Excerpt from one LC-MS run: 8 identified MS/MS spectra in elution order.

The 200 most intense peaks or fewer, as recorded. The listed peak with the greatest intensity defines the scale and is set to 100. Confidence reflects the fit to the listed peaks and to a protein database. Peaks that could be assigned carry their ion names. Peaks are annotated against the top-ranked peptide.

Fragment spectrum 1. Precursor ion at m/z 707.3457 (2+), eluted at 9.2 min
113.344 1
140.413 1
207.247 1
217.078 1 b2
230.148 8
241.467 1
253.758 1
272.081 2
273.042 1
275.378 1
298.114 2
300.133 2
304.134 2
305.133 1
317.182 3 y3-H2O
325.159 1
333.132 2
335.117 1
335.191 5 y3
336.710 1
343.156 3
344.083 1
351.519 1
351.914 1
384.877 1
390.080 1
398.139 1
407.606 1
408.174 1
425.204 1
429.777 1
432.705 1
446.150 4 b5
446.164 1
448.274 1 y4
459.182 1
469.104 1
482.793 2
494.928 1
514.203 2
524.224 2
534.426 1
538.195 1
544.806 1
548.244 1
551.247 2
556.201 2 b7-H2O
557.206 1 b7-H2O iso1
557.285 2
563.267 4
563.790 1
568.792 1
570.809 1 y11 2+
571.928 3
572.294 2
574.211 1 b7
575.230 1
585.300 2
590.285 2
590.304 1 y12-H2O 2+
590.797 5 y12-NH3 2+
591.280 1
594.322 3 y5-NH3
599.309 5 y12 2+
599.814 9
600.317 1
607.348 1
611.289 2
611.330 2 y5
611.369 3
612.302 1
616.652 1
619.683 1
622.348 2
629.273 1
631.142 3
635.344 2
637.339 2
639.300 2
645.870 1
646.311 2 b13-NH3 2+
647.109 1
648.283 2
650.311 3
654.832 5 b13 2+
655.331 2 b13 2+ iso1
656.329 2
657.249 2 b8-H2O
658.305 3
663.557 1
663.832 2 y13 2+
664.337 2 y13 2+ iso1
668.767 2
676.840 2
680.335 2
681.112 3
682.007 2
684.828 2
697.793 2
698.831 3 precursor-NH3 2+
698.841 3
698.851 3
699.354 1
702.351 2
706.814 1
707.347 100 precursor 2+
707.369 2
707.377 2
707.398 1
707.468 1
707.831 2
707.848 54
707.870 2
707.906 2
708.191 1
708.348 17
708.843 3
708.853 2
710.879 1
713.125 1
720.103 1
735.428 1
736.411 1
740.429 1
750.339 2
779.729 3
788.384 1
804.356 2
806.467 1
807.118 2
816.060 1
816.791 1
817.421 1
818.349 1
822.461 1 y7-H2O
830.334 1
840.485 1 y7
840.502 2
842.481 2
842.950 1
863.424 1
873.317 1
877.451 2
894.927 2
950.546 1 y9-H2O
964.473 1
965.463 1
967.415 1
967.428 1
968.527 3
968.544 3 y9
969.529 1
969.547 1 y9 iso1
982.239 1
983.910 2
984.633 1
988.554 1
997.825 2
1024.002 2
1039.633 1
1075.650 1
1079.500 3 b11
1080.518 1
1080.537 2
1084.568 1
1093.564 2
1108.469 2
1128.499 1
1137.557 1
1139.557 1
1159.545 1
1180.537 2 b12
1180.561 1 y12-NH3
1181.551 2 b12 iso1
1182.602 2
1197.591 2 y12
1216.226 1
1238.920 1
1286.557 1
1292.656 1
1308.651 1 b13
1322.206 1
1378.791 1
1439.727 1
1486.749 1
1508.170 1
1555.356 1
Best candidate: SEGGDGATKYITKS
Probability: 99%
Alternatives: none close
Theoretical neutral mass: 1412.6783 Da; Source protein: Neurofilament medium polypeptide (Nefm, P08553); Residues: 795-808

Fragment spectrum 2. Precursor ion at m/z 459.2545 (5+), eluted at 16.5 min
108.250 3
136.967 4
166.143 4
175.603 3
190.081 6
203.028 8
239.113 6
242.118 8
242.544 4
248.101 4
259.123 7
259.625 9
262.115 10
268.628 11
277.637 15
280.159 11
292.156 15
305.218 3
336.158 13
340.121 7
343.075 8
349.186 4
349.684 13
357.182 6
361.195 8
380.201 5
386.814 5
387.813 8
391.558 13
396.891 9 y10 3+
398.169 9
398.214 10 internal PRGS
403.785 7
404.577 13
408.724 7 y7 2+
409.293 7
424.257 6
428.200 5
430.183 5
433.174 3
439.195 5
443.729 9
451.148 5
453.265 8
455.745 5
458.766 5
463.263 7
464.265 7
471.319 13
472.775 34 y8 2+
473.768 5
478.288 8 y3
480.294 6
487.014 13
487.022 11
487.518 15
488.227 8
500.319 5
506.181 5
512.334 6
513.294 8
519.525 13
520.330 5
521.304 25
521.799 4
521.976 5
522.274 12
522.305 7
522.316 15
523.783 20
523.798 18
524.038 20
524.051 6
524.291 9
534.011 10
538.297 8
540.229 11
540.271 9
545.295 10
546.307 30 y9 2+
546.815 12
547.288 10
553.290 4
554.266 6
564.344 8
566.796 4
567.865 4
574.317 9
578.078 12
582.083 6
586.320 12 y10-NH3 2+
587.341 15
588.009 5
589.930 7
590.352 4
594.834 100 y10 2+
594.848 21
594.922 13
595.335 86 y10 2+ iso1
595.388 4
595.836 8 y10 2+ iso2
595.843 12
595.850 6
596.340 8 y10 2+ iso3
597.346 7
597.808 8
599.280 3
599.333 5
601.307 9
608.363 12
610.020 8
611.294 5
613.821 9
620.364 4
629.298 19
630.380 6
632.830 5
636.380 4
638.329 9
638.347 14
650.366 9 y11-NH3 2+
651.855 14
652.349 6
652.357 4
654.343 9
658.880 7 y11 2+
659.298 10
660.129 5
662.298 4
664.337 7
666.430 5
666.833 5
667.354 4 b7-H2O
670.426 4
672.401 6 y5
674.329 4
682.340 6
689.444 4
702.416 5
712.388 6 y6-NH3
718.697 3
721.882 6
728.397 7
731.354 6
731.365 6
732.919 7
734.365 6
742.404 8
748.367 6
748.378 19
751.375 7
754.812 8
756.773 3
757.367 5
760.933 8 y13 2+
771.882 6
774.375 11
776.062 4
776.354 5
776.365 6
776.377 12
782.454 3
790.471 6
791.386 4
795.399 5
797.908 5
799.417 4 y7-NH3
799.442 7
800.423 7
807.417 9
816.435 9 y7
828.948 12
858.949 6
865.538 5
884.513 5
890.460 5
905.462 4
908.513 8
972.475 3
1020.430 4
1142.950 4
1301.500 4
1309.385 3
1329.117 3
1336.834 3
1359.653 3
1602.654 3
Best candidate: SLPRGSSSGFKPFKSGPPRRF
Probability: 90%
Alternatives: none close
Theoretical neutral mass: 2291.2287 Da; Source protein: SAFB-like transcription modulator (Sltm, Q8CH25); Residues: 1011-1031

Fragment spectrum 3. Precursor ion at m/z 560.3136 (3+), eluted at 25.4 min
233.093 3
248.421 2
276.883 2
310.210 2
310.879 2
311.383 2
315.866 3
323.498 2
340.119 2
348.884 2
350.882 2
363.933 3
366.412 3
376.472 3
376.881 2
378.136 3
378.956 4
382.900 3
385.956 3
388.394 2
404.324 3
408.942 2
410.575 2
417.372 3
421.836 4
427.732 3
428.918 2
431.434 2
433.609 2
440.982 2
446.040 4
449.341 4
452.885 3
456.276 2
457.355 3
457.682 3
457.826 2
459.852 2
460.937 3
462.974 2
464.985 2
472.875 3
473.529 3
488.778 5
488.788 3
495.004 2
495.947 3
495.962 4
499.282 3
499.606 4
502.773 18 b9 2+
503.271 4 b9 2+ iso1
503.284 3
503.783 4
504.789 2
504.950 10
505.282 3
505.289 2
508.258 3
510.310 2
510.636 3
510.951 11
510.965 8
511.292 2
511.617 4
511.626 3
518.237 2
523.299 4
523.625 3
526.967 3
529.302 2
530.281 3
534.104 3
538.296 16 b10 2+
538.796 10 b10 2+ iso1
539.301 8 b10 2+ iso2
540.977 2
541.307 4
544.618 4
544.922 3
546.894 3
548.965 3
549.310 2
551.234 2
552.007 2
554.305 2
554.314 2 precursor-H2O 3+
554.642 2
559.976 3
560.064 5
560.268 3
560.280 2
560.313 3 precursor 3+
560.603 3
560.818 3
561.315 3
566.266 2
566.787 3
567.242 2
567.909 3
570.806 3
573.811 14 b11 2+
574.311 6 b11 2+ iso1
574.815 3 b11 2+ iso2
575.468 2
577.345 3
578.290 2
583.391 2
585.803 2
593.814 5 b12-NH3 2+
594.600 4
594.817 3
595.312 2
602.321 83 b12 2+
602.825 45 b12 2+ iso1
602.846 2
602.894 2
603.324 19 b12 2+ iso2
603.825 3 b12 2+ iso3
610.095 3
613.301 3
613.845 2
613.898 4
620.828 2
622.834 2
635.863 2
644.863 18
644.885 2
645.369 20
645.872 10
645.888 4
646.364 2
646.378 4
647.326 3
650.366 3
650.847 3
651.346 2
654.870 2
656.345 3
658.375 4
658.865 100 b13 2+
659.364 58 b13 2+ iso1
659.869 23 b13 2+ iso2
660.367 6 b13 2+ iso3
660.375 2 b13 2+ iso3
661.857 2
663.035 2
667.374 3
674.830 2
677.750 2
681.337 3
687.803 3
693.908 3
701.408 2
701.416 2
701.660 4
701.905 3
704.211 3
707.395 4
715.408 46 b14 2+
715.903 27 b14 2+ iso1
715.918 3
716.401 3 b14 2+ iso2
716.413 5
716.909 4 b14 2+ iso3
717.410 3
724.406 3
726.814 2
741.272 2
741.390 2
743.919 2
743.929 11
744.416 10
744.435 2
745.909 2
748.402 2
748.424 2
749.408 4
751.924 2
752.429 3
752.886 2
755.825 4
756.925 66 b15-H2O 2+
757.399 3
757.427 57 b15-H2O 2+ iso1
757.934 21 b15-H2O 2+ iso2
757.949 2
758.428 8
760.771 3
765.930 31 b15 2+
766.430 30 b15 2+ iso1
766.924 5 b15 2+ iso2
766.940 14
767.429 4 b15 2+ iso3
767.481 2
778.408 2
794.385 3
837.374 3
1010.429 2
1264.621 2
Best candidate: RLLQANGNHAAGILTM-[-0.9840]
Probability: 90%
Alternatives: none close
Theoretical neutral mass: 1677.9097 Da; Source protein: Hypocretin neuropeptide precursor (Hcrt, O55241); Residues: 81-96

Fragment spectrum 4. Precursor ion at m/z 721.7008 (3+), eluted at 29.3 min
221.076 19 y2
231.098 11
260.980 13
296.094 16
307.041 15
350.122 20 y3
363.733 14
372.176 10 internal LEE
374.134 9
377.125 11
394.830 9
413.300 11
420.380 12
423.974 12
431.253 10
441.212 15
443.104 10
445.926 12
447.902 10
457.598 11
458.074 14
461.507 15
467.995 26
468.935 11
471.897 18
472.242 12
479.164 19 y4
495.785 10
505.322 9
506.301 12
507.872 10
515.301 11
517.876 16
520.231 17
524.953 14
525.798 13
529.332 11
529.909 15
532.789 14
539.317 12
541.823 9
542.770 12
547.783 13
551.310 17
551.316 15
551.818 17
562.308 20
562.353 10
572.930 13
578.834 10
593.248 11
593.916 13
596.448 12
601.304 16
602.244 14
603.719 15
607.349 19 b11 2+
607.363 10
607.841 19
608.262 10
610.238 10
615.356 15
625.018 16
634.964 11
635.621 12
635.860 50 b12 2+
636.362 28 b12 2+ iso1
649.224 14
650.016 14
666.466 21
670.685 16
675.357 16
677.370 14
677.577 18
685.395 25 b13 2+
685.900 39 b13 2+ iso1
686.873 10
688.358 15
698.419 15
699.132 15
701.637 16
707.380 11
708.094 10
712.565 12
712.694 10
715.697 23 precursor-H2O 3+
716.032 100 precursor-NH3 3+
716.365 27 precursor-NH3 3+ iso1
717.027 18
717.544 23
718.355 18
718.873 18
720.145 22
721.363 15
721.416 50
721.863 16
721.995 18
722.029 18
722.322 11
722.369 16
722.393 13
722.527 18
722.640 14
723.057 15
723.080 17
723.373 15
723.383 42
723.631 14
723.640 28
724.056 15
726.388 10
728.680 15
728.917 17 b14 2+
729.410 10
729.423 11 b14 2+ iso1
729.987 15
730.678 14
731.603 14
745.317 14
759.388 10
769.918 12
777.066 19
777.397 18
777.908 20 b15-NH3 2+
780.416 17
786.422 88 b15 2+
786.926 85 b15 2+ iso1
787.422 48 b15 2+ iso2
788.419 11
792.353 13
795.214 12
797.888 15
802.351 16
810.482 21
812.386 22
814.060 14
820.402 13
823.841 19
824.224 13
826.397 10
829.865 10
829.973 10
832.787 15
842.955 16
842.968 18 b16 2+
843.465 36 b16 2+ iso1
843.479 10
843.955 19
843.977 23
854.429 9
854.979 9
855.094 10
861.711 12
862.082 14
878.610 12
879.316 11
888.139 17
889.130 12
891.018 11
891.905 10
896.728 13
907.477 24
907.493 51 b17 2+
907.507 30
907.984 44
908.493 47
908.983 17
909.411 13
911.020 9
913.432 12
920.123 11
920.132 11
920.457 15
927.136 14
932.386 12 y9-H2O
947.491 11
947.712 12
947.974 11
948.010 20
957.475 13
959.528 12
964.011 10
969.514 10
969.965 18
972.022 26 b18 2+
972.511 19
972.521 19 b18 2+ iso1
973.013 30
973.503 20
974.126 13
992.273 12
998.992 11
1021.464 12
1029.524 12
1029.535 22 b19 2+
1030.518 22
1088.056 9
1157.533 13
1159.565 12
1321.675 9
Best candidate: SAKRTVQLTDLGVSDLEEDS
Probability: 90%
Alternatives: none close
Theoretical neutral mass: 2162.0703 Da; Source protein: ATP-dependent RNA helicase DDX55 (Ddx55, Q6ZPL9); Residues: 581-600

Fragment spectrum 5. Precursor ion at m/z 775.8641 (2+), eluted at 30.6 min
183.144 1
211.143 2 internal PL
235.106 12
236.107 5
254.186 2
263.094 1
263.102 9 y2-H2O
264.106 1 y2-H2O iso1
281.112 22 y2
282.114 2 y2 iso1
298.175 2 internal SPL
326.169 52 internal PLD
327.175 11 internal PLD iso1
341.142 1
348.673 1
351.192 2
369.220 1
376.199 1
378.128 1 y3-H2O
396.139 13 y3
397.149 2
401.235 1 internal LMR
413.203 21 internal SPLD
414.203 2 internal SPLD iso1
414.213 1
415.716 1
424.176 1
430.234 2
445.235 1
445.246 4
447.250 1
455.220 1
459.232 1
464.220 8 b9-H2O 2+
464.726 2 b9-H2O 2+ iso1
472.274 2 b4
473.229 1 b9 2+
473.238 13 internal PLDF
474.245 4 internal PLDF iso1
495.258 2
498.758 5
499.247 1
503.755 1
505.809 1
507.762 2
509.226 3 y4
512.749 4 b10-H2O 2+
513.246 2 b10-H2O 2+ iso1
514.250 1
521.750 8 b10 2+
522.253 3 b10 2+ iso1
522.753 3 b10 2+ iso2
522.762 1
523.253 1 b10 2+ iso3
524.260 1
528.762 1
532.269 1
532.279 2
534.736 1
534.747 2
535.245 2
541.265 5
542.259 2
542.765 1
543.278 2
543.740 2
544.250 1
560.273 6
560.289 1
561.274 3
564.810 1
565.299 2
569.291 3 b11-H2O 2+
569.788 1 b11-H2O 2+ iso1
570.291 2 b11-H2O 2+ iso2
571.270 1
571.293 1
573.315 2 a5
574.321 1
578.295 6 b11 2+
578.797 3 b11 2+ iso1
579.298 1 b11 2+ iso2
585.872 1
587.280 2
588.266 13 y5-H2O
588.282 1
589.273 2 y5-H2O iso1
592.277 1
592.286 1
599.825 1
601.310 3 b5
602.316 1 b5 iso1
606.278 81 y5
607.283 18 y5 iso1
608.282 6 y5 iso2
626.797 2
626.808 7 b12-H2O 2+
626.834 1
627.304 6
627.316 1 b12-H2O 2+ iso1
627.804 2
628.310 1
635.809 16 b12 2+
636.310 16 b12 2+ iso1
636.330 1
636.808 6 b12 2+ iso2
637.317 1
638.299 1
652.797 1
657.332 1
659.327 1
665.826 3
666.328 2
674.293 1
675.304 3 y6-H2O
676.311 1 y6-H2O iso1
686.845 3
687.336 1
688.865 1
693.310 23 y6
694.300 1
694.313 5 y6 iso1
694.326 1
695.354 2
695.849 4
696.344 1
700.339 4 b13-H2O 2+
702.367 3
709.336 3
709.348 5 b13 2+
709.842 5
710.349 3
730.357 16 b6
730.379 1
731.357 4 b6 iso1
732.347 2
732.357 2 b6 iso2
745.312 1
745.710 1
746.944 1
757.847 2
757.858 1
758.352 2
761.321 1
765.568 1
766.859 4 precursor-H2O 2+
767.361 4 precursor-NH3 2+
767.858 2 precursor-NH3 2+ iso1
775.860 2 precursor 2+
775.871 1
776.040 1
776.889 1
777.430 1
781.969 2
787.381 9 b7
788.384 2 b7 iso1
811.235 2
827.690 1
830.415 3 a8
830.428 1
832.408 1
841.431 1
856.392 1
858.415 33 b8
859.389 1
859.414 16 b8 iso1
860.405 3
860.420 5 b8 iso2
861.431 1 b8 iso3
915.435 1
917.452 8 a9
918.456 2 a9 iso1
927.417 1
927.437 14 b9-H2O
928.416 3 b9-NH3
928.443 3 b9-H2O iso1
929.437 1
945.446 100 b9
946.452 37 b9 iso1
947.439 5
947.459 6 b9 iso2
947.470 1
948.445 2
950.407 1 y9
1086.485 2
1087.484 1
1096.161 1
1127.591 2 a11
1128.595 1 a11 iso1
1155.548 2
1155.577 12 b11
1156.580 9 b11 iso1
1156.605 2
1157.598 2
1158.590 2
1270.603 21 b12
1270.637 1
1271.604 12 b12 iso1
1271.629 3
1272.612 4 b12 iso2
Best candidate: ALMREEGASPLDFD
Probability: 99%
Alternatives: none close
Theoretical neutral mass: 1549.7083 Da; Source protein: Vesicle-fusing ATPase (Nsf, P46460); Residues: 731-744

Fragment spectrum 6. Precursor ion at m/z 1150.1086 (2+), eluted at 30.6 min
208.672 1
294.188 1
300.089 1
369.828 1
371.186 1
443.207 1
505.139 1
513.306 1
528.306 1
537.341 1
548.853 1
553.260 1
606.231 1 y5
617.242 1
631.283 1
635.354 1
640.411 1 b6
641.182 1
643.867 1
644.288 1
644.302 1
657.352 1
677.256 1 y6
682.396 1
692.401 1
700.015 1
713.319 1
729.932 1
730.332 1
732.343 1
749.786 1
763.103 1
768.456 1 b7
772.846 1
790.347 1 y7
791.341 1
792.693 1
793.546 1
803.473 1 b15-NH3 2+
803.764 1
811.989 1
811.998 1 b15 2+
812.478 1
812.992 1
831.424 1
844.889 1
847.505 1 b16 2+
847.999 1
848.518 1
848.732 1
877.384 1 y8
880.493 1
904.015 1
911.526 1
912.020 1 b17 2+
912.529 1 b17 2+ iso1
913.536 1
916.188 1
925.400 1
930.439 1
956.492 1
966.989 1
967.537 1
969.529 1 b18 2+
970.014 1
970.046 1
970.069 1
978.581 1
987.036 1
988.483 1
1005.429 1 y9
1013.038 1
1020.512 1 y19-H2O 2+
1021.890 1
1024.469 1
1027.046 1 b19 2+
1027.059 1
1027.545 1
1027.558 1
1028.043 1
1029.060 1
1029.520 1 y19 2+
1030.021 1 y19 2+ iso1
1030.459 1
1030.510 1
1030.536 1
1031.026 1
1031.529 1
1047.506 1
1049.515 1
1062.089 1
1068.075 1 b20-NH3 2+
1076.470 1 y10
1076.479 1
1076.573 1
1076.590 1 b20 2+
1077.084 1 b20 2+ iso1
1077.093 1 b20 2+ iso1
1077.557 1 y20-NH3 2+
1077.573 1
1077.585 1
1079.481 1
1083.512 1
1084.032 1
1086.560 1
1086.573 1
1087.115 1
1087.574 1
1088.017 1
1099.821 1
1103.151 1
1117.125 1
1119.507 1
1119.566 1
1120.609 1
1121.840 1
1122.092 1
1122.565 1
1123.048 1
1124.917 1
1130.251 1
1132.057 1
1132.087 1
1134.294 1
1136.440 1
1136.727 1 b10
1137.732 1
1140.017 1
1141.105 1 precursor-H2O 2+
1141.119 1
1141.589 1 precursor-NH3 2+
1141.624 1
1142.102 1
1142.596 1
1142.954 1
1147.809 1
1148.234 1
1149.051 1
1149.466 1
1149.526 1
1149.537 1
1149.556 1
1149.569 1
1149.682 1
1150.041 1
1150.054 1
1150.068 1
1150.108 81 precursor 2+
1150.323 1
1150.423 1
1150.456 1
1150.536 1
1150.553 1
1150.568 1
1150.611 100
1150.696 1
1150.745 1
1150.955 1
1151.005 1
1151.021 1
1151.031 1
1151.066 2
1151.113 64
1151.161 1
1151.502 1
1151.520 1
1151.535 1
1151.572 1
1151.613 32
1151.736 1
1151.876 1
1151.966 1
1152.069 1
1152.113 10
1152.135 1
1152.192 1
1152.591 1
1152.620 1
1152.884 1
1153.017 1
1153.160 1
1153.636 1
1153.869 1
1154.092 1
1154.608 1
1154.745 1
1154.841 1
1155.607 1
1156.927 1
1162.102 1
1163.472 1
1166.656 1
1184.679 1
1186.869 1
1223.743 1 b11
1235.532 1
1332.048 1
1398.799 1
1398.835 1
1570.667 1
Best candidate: KLPTISQRIVSAQSLAEDDVE
Probability: 98%
Alternatives: none close
Theoretical neutral mass: 2298.2067 Da; Source protein: Mitochondrial import receptor subunit TOM20 homolog (Tomm20, Q9DCC8); Residues: 125-145

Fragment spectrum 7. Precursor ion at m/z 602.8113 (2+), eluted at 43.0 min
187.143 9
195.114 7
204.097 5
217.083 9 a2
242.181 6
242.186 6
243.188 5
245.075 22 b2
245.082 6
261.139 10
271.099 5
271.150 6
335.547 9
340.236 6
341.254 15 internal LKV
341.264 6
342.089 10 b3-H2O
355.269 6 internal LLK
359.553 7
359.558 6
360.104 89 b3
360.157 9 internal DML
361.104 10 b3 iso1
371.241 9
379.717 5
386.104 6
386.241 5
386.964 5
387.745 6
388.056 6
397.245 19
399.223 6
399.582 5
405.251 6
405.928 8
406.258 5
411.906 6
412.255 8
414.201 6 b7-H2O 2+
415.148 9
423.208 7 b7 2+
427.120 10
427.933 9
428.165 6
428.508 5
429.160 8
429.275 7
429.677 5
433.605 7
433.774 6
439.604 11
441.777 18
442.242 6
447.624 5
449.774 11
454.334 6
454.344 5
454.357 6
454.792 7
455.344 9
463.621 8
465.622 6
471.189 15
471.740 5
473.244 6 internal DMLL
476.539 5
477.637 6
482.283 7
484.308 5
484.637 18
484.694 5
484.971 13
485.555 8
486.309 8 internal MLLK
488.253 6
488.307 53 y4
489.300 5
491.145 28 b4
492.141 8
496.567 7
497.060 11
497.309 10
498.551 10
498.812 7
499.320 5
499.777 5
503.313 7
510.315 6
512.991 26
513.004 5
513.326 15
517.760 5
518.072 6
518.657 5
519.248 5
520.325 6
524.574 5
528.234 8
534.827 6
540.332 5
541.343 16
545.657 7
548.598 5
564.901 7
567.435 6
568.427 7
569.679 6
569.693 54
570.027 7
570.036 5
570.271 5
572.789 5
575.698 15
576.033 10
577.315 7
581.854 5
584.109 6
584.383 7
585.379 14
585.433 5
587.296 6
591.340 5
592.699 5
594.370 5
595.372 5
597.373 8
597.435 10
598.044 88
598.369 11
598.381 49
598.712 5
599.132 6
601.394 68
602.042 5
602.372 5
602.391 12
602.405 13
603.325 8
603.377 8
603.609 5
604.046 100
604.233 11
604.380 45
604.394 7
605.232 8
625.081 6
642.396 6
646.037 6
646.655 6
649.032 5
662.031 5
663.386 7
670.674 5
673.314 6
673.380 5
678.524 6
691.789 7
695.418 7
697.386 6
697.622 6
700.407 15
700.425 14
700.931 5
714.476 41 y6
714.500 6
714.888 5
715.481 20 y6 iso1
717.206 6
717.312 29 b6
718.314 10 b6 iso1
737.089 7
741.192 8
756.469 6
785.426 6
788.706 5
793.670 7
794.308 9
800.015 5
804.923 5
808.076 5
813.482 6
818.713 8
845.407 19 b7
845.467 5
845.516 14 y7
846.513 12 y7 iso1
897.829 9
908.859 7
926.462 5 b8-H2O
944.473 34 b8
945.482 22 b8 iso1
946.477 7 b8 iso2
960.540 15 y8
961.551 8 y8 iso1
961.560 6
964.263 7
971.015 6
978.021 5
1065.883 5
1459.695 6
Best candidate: DEDMLLKVLE
Probability: 99%
Alternatives: none close
Theoretical neutral mass: 1203.6057 Da; Source protein: Secretogranin-2 (Scg2, Q03517); Residues: 586-595

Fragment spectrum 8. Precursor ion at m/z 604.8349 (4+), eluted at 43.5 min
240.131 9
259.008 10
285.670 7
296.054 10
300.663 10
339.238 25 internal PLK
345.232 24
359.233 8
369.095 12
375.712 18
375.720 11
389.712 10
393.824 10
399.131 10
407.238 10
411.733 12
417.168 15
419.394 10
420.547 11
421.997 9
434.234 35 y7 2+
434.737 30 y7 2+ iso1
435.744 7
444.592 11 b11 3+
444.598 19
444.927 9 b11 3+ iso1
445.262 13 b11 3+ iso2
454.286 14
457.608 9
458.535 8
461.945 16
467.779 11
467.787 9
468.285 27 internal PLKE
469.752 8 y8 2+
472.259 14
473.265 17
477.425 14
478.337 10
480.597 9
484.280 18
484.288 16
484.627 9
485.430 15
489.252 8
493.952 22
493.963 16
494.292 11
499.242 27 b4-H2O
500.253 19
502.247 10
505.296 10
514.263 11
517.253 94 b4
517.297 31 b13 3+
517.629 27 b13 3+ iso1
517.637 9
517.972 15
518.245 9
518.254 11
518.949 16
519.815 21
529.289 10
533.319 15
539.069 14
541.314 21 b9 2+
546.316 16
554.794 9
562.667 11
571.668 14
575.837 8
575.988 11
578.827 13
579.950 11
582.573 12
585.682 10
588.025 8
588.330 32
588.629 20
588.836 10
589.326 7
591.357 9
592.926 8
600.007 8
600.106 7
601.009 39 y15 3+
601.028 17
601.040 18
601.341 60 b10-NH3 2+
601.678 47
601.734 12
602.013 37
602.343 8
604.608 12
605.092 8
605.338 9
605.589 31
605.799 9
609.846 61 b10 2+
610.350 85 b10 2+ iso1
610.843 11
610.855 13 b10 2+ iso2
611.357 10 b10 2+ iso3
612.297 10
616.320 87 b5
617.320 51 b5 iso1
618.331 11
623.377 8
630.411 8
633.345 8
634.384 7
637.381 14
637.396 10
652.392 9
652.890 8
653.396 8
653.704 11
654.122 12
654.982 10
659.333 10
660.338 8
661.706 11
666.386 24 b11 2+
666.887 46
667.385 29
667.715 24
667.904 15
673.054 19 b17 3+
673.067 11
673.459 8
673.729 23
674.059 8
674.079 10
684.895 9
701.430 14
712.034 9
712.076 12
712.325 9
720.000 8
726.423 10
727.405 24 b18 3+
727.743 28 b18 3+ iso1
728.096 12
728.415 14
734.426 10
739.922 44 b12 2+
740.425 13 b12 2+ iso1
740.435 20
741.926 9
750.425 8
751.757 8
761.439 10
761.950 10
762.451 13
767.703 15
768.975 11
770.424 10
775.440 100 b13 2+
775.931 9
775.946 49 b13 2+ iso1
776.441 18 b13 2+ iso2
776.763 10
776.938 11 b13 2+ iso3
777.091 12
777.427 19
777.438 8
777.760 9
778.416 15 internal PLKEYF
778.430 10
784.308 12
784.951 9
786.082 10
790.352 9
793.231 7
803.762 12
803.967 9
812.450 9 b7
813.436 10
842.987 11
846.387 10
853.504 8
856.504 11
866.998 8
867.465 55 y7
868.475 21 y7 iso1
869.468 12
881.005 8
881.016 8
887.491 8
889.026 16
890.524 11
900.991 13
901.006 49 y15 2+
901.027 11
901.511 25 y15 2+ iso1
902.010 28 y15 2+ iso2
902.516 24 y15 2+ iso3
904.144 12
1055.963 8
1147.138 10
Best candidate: RSWSVPVIRHLFAPLKEYFA
Probability: 99%
Alternatives: none close
Theoretical neutral mass: 2415.3216 Da; Source protein: DNA (cytosine-5)-methyltransferase 3A (Dnmt3a, O88508); Residues: 887-906

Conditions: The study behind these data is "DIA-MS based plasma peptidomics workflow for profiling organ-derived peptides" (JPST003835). Sample source (organism): Mus musculus. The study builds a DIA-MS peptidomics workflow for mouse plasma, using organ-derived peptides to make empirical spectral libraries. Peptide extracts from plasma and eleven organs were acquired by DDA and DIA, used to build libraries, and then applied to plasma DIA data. Endogenous peptide extraction from mouse plasma (6 µL equivalent) and organs (400 µg equivalent); timsTOF HT LC-MS with DDA and DIA acquisition; some liver DDA runs compare precursor charge ranges 1-5 and 2-5. Experimental condition: material: cerebellum; extract: endogenous peptide extract. Take into account that no protease digestion was applied to these peptides. Instrument used: timsTOF HT.